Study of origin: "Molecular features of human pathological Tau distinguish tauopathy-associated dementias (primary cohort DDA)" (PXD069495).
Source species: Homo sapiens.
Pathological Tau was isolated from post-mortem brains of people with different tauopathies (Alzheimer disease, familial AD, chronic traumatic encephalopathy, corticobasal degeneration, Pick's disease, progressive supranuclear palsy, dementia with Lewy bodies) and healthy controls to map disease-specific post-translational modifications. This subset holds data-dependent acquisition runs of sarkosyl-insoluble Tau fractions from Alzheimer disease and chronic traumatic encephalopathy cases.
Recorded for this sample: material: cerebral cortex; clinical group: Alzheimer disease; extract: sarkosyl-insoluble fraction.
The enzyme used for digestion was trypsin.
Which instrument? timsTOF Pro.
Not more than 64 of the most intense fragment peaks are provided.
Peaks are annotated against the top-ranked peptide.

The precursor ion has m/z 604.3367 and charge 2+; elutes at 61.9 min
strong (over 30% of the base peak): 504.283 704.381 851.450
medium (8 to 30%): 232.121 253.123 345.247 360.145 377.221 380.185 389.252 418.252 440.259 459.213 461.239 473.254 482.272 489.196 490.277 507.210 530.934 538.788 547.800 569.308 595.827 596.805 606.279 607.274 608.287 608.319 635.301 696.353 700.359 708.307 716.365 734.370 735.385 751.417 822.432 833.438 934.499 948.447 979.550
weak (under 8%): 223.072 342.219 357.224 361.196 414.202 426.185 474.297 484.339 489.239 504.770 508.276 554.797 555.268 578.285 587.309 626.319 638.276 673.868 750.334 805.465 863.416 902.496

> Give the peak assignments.
345.25 is y3, 377.22 is int KFT, 459.21 is int TEEV, 474.30 is y4, 490.28 is y8^2, 504.28 is b4, 507.21 is int FTEE, 538.79 is y9-H2O^2, 547.80 is y9^2, 587.31 is b5-H2O, 595.83 is p-NH3^2, 704.38 is y6, 716.37 is b6-H2O, 734.37 is b6, 833.44 is y7-H2O, 851.45 is y7, 863.42 is b7, 979.55 is y8

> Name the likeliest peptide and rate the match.
LDKFTEEVVK, probability 99%

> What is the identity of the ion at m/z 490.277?
The peak at m/z 490.277 is the ion y8^2, which here means the last 8 residues (KFTEEVVK), charge 2+.

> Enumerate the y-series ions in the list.
y3, y4, y6, y7, y8 and y9.

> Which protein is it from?
4-trimethylaminobutyraldehyde dehydrogenase (ALDH9A1, P49189), residues 301 to 310.